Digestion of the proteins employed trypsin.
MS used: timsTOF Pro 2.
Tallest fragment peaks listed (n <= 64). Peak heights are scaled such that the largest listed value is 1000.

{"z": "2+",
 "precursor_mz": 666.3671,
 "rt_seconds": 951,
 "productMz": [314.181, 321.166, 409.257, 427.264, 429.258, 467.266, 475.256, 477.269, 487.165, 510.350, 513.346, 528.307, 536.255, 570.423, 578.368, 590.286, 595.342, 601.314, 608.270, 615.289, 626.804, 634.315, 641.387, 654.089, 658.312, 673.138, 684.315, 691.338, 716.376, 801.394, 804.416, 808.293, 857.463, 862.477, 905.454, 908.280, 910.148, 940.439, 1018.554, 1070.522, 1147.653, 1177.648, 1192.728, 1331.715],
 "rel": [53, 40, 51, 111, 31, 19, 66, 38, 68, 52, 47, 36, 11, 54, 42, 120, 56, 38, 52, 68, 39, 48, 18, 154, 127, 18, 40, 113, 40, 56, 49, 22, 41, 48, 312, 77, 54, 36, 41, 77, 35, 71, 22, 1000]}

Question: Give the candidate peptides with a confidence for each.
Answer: ANKITITN(deam)DKGR, high, 99%

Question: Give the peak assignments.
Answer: b3 (314.181), b4-H2O (409.257), b4 (427.264), y4 (475.256), b5 (528.307), y5 (590.286), b6 (641.387), y6 (691.338), y7 (804.416), b8 (857.463), y8 (905.454), y9 (1018.554), precursor (1331.715)

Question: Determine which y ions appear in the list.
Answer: y4, y5, y6, y7, y8 and y9.

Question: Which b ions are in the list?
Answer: b3, b4, b5, b6 and b8.

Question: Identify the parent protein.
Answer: Heat shock 70 kDa protein 1A (HSPA1A, P0DMV8), residues 498 to 509 (shared; other genes: 1).